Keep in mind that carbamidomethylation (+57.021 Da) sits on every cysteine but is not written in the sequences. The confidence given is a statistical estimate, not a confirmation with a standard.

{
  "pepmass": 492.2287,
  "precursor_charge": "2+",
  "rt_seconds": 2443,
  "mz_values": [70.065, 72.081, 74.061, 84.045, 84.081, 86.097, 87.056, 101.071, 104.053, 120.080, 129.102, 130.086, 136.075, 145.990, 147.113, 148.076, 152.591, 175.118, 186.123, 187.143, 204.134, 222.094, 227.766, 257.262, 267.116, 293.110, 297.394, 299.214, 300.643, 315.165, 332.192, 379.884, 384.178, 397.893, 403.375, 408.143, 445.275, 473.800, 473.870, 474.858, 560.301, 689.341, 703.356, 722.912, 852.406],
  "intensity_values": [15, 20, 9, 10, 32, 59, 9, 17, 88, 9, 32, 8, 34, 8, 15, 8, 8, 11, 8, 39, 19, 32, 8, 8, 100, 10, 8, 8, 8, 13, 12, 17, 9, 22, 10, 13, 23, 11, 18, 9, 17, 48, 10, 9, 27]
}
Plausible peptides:
  MYEDLQGK: 99%
PTMs: none; Elemental formula: C42H66N10O15S; Precursor mass error: -0.1 ppm; Bonds covered: 7 of 7; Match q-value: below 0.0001; Order not shown by the fragments: none
Assignments: {"84.045": "immonium E-H2O", "84.081": "immonium K-NH3", "86.097": "immonium L/I", "101.071": "immonium Q", "104.053": "immonium M", "129.102": "y1-H2O", "130.086": "y1-NH3", "136.075": "immonium Y", "147.113": "y1", "186.123": "y2-H2O", "204.134": "y2", "267.116": "a2", "293.110": "int YE", "315.165": "y3-NH3", "332.192": "y3", "445.275": "y4", "560.301": "y5", "689.341": "y6", "852.406": "y7"}

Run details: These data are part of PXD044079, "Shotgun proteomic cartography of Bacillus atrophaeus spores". Derived from Bacillus atrophaeus ATCC 9372. The protease used was trypsin. Data acquired on Q Exactive HF.